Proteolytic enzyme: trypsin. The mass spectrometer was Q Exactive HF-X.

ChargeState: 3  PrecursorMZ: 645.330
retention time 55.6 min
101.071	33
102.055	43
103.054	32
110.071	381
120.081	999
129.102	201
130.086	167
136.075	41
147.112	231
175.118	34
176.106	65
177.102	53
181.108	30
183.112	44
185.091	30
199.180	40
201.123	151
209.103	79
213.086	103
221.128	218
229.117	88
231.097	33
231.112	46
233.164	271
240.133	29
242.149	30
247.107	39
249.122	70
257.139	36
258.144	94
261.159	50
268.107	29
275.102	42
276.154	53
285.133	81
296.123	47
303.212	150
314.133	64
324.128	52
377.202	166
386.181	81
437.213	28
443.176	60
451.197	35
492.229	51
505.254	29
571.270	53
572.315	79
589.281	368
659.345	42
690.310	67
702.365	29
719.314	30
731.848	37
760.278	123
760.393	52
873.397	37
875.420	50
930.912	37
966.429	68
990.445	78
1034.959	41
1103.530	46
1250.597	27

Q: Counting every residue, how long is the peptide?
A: Number of residues: 17.

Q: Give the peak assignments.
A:
m/z 175.118: y1 +R
m/z 303.212: y2 +K
m/z 572.315: y5 +PGD
m/z 659.345: y6 +S
m/z 760.393: y7 +T
m/z 875.420: y8 +D
m/z 990.445: y9 +D
m/z 1103.530: y10 +L
m/z 1250.597: y11 +F
m/z 229.117: b2 +EV
m/z 731.848: y13-NH3^2
m/z 102.055: a1
m/z 201.123: a2
m/z 101.071: Q immonium
m/z 120.081: F immonium

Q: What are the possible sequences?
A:
#1 EVLLQTFLDDTSPGDKR (0.99)

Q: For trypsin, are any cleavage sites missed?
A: 1 found, after K16.

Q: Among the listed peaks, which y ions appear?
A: y1, y2, y5, y6, y7, y8, y9, y10 and y11.

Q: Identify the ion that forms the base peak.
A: The peak at m/z 120.081 belongs to F immonium, i.e. the immonium ion of phenylalanine.